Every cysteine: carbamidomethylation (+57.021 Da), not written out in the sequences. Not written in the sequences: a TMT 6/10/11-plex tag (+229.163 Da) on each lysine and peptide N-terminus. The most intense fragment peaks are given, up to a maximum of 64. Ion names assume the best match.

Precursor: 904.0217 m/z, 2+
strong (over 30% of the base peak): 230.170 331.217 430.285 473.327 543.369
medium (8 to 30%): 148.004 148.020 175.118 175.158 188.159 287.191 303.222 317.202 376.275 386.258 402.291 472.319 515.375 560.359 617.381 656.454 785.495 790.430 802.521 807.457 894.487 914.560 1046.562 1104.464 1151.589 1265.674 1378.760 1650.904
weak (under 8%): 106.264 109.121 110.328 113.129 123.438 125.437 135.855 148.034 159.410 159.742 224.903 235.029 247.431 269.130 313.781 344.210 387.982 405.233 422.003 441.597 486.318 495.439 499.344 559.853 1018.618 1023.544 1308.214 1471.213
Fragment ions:
m/z 376.275: y1
m/z 473.327: y2
m/z 560.359: y3
m/z 617.381: y4
m/z 807.457: y5
m/z 894.487: y6
m/z 1151.589: y8
m/z 331.217: b1
m/z 430.285: b2
m/z 543.369: b3
m/z 656.454: b4
m/z 785.495: b5
m/z 790.430: y5-NH3
m/z 303.222: a1
m/z 402.291: a2
m/z 515.375: a3
m/z 230.170: whole tag
Interpretation: TVIIEQSW(kyn)GSPK 0.90
PTMs: oxidation to kynurenine on W8 | Elemental formula: C76[13C]8H137N17[15N]2O24 | Matched intensity: 62% | Bond coverage: 11 of 11 | Source protein: 60 kDa heat shock protein, mitochondrial (Hspd1, P63038) | Taxon: Mus musculus | Neutral mass: 1806.029 Da

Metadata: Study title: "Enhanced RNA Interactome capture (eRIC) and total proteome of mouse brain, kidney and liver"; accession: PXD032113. The biological source of the sample is Mus musculus. The sample: strain: C57BL/6J; genotype: wild type. Digestion protease: trypsin. Spectra from Orbitrap Fusion Lumos.